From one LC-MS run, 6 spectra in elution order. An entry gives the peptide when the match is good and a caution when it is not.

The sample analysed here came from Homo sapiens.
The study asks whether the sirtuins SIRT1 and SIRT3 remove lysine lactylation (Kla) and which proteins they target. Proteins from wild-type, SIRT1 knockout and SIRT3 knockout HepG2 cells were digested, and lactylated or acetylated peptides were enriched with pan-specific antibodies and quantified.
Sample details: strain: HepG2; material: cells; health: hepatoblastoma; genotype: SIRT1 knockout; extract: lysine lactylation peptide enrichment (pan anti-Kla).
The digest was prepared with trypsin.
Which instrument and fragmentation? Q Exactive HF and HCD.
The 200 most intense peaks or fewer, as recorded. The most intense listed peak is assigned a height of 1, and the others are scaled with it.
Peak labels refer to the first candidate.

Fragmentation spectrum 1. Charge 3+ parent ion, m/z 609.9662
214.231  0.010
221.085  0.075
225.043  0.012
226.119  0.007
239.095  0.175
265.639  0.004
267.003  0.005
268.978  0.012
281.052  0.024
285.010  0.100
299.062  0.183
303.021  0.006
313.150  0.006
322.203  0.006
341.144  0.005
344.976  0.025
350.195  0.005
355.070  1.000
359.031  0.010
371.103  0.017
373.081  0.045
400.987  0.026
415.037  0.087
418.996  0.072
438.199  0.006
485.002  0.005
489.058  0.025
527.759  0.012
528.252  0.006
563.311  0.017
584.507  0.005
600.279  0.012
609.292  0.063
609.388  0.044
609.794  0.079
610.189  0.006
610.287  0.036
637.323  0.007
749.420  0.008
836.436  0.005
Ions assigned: y4 = 563.311, y6 = 749.420, y7 = 836.436, y11^2 = 637.323
Possible identities:
#1 QNPQSPPQDSSVTSK[Lactyl]R, very weak
Precursor neutral mass: 1826.877 Da

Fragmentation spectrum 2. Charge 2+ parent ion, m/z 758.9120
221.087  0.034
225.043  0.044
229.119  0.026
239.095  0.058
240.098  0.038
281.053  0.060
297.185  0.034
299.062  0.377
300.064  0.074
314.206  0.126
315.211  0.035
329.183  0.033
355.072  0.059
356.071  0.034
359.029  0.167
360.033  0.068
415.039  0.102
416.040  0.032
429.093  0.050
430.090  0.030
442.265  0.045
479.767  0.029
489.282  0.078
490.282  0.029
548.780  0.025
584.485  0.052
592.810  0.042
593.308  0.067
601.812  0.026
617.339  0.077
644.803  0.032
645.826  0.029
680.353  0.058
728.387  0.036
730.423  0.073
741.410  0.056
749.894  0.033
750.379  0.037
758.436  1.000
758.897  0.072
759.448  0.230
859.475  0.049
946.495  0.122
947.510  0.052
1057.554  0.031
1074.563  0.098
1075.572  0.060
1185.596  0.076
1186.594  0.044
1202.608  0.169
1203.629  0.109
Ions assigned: y4 = 489.282, y5 = 617.339, y6 = 730.423, y7 = 859.475, y8 = 946.495, y9 = 1074.563, y10 = 1202.608, y10^2 = 601.812, b2 = 314.206, b3 = 442.265, y10-NH3 = 1185.596, y10-H2O^2 = 592.810, y10-NH3^2 = 593.308, b2-NH3 = 297.185, b9-H2O^2 = 548.780, parent-NH3^2 = 749.894, K[Lactyl]Q internal = 329.183, b2 isotope = 315.211, y4 isotope = 490.282, y9 isotope = 1075.572, y10-NH3 isotope = 1186.594
Possible identities:
#1 LK[Lactyl]QQSELQSQVR picked at isotope +1, strong
Share of listed intensity explained: 30%
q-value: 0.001
Protein match: LIM and SH3 domain protein 1 (LASP1, Q14847)
Precursor neutral mass: 1515.809 Da (M+1 peak)

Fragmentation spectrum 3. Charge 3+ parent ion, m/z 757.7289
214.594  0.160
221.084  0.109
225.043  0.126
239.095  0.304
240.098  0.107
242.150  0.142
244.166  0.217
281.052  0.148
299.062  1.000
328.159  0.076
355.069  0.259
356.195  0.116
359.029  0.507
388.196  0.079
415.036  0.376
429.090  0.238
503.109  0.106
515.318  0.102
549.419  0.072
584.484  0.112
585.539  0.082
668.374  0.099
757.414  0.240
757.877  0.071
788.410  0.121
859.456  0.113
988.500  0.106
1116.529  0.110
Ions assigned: y2 = 244.166, y5 = 515.318, y8 = 788.410, y9 = 859.456, y10 = 988.500, b2 = 242.150, b3 = 356.195, b6 = 668.374
Possible identities:
#1 IQNVNVK[Lactyl]SAQQEASADVATPK picked at isotope +1, weak
Precursor neutral mass: 2270.165 Da (M+1 peak)

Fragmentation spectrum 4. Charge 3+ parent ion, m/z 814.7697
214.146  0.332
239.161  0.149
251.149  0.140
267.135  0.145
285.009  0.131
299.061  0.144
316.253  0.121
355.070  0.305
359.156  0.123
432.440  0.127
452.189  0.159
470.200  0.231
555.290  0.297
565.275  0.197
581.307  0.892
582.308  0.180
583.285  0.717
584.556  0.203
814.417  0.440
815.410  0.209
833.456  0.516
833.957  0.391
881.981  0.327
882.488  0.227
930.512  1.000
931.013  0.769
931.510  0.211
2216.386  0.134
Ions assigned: y5 = 581.307, y14^2 = 833.456, y15^2 = 881.981, y16^2 = 930.512, b5 = 470.200, b6 = 583.285, b5-H2O = 452.189, b6-H2O = 565.275, a6 = 555.290, HL internal = 251.149, y5 isotope = 582.308, y14^2 isotope = 833.957, y15^2 isotope = 882.488, y16^2 isotope = 931.013, y16^2 2nd isotope = 931.510
Possible identities:
#1 GTSSHLPPPPK[Lactyl]LLAQQHPPPDR, very weak
Precursor neutral mass: 2441.287 Da

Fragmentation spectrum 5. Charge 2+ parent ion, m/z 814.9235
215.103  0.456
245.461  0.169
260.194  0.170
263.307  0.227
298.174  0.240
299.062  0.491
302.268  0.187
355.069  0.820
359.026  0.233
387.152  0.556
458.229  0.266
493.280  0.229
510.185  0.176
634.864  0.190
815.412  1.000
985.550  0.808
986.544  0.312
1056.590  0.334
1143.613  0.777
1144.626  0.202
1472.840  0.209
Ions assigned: y2 = 260.194, y8 = 985.550, y8^2 = 493.280, y9 = 1056.590, y10 = 1143.613, b4 = 387.152, DV internal = 215.103, PK[Lactyl] internal = 298.174, y10 isotope = 1144.626
Possible identities:
#1 GDVDVSAPK[Lactyl]LEGELK, very weak
Precursor neutral mass: 1627.832 Da

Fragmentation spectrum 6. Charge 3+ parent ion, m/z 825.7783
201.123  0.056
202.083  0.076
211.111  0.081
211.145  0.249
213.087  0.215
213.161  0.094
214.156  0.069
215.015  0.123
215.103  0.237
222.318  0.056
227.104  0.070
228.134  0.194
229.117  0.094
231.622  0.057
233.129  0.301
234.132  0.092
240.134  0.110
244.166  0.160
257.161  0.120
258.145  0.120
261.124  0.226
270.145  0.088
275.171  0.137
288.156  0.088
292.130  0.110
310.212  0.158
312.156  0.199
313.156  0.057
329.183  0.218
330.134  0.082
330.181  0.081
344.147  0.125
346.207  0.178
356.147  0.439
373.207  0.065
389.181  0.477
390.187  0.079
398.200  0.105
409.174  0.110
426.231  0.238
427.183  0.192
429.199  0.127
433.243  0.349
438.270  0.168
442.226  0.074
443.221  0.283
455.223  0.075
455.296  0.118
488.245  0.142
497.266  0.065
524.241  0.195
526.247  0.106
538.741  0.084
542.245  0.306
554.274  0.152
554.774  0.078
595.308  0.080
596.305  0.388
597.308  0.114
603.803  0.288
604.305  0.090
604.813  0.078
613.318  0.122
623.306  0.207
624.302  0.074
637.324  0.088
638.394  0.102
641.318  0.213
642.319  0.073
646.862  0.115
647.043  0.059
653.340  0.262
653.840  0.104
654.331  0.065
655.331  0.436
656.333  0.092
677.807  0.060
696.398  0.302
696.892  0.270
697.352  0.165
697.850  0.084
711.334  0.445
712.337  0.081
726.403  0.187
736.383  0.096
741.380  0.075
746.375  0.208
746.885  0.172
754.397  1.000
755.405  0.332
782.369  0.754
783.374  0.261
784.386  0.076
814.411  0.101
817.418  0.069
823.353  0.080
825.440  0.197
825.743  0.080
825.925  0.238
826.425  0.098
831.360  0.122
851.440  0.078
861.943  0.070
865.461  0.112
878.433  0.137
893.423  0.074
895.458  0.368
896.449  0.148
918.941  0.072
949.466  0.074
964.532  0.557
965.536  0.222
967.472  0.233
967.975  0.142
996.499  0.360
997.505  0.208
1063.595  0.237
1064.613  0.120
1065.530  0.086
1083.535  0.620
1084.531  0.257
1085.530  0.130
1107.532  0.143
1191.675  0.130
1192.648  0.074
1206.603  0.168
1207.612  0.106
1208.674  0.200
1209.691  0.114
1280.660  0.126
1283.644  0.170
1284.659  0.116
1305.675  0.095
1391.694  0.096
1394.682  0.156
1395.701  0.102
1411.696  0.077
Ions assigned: y2 = 275.171, y3 = 346.207, y4 = 433.243, y5 = 596.305, y6 = 711.334, y7 = 782.369, y8 = 895.458, y9 = 996.499, y10 = 1083.535, y11 = 1283.644, y12 = 1411.696, b5 = 542.245, b6 = 641.318, b7 = 754.397, b8 = 851.440, b9 = 964.532, b10 = 1063.595, b11 = 1191.675, b12^2 = 696.398, y2-H2O = 257.161, y2-NH3 = 258.145, y3-NH3 = 329.183, y8-NH3 = 878.433, y10-H2O = 1065.530, y12-NH3 = 1394.682, y12-H2O^2 = 697.352, b5-H2O = 524.241, b6-H2O = 623.306, b7-H2O = 736.383, a6 = 613.318, a7 = 726.403, parent^3 = 825.440, LP internal = 211.145, VL internal = 213.161, PE internal = 227.104, VQ internal = 228.134, K[Lactyl]S-H2O internal = 270.145, K[Lactyl]S internal = 288.156, VLP internal = 310.212, PEE internal = 356.147, STLA internal = 373.207, PLVQ internal = 438.270, PEESVL internal = 655.331, y5 isotope = 597.308, b6 isotope = 642.319, PEESVL internal isotope = 656.333, y12-H2O^2 isotope = 697.850, y6 isotope = 712.337, b7 isotope = 755.405, y7 isotope = 783.374, b9 isotope = 965.536, y9 isotope = 997.505, y10 isotope = 1084.531, y10 2nd isotope = 1085.530
Possible identities:
#1 VPEESVLPLVQK[Lactyl]STLADYSAQK picked at isotope +1, strong
Share of listed intensity explained: 54%
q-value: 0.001
Protein match: Apoptotic chromatin condensation inducer in the nucleus (ACIN1, Q9UKV3)
Precursor neutral mass: 2474.313 Da (M+1 peak)